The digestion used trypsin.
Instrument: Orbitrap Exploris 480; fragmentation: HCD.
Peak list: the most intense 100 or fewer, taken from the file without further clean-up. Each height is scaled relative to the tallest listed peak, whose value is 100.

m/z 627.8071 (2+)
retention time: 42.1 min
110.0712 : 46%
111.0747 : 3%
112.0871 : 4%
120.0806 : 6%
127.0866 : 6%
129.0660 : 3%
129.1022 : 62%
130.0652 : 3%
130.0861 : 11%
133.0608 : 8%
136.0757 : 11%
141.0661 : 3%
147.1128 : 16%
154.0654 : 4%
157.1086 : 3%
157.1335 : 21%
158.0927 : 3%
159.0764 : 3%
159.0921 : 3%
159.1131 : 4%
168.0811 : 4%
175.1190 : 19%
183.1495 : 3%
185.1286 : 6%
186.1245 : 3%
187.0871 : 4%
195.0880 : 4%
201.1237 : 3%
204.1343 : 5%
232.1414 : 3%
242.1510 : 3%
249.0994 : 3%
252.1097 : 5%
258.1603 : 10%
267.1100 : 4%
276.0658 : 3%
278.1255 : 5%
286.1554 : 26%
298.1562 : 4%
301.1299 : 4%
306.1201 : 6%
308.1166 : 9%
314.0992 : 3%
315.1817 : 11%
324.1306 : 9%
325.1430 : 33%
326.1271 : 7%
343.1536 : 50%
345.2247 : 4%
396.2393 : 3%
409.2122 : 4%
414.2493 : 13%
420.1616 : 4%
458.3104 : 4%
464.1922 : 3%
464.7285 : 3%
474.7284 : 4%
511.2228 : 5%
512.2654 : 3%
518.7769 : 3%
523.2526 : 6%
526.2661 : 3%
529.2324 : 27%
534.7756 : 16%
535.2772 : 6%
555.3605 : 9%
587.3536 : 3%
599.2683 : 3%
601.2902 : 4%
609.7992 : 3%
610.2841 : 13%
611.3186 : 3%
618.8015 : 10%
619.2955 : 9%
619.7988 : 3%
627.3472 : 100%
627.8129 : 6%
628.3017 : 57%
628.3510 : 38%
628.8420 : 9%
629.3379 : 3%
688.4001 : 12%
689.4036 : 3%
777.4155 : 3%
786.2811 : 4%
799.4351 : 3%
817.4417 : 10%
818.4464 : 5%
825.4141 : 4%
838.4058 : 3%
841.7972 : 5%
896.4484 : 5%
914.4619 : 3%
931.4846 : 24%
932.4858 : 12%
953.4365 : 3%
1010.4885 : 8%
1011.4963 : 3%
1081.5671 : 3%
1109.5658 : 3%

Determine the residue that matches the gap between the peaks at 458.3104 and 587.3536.
Observed 129.0432, residue mass 129.0426, matched to glutamate (E).

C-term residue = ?
Arginine, R.

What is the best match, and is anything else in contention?
EGHNETEILGR
ID confidence: confident, 99%

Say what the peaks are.
ion	m/z
immonium H	110.0712
immonium H iso1	111.0747
immonium R-NH3	112.0871
y(1)-H2O	157.1086
y(1)-NH3	158.0927
a(2)	159.0764
y(1)	175.1190
y(2)	232.1414
b(3)-H2O	306.1201
b(3)	324.1306
y(3)	345.2247
b(4)-H2O	420.1616
y(4)	458.3104
y(9)-NH3(2+)	526.2661
y(9)(2+)	534.7756
y(9)(2+) iso1	535.2772
y(5)	587.3536
precursor-H2O(2+)	618.8015
precursor-NH3(2+)	619.2955
precursor-NH3(2+) iso1	619.7988
y(6)	688.4001
y(6) iso1	689.4036
y(7)-H2O	799.4351
y(7)	817.4417
y(7) iso1	818.4464
y(8)-NH3	914.4619
y(8)	931.4846
y(8) iso1	932.4858